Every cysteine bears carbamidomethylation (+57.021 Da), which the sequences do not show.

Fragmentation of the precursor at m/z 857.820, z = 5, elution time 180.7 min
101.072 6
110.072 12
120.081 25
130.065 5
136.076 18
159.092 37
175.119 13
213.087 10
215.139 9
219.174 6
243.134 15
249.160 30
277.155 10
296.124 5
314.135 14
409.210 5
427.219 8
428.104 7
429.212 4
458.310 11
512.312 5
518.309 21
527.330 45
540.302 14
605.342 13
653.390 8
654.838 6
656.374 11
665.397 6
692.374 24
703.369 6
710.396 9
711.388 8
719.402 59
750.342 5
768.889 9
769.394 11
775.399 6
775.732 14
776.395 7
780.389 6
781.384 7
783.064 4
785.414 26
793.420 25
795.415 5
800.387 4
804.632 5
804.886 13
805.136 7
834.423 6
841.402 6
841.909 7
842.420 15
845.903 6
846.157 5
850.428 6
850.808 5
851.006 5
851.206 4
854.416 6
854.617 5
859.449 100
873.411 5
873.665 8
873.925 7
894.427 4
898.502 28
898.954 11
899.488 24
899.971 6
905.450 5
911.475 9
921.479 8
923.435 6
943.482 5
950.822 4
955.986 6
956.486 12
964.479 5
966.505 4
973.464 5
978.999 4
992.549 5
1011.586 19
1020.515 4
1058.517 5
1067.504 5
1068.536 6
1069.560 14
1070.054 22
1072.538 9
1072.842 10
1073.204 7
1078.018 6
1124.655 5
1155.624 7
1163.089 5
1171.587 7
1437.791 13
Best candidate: [+42.0106]-M[+15.9949]DASKELQVLHIDFLNQDNAVSHHTWEFQTSSPVFR
Certainty: 90%
Modifications: acetylation on the N-terminus and oxidation on M1
Formula: C190H282N52O60S
Monoisotopic mass: 4284.0335 Da
Protein match: Protein-glutamine gamma-glutamyltransferase 4 (TGM4, P49221)
Protein's organism: Homo sapiens
Observed mass: 4284.064 Da
Residues the ladder does not order: M1-K5, E6-V21, S22-E27, P33-F35
Assigned peaks: 175.119 (y1), 518.309 (y4), 605.342 (y5), 692.374 (y6), 793.420 (y7), 921.479 (y8), 1068.536 (y9), 923.435 (y15^2), 296.124 (b5^2), 775.399 (y7-18), 776.395 (y7-17), 703.369 (b12-18^2), 854.416 (precursor-17^5), 101.072 (Q immonium), 110.072 (H immonium), 120.081 (F immonium), 159.092 (W immonium), 854.617 (precursor-17^5 isotope)

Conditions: Organism(s): Homo sapiens. Conditions of this sample: material: prostate tissue, FFPE radical prostatectomy; method: Super-SILAC spike-in standard, Q Exactive; extract: whole cell protein extract, FASP digest, SAX fractionation. Digestion of the proteins employed trypsin. The data were collected using HCD fragmentation.